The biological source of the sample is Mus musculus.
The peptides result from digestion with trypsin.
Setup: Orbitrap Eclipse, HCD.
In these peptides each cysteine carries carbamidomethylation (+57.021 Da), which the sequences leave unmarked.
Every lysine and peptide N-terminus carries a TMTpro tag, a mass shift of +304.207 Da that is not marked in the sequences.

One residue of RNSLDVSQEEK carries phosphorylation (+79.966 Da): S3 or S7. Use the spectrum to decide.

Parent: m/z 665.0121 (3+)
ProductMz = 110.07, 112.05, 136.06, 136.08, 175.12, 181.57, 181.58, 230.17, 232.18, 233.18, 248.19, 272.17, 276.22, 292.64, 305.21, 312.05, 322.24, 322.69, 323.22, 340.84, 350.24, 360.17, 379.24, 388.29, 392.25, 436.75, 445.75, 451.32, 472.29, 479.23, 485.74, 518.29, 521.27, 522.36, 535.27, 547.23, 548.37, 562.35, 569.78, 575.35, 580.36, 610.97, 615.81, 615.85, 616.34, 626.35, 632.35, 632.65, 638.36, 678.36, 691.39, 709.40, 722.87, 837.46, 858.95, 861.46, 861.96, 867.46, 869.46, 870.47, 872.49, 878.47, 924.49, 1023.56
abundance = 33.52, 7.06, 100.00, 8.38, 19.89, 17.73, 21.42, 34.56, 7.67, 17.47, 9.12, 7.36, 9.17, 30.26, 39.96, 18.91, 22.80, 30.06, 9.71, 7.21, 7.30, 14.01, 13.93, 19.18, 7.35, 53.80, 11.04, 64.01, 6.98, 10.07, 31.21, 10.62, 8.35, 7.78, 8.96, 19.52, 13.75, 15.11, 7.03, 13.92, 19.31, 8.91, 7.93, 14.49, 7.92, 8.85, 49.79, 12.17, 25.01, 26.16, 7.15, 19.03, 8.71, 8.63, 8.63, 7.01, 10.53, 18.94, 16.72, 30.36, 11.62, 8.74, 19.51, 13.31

The site is S3: RNS[Phospho]LDVSQEEK. b5(2+) at 485.74, y5 at 924.49 and y6 at 1023.56 can be matched with the modification on S3, but not with it on S7.

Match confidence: almost certain, 99%
Assigned peaks: 451.32 = y1; 580.36 = y2; 709.40 = y3; 837.46 = y4; 924.49 = y5; 1023.56 = y6; 485.74 = b5(2+); 535.27 = b6(2+); 562.35 = y2-H2O; 691.39 = y3-H2O; 322.69 = b3-H3PO4(2+); 379.24 = b4-H3PO4(2+); 872.49 = b5-H3PO4; 436.75 = b5-H3PO4(2+); 569.78 = b7-H2O(2+); 722.87 = b10-H3PO4(2+); 632.35 = parent-H3PO4(3+); 305.21 = whole tag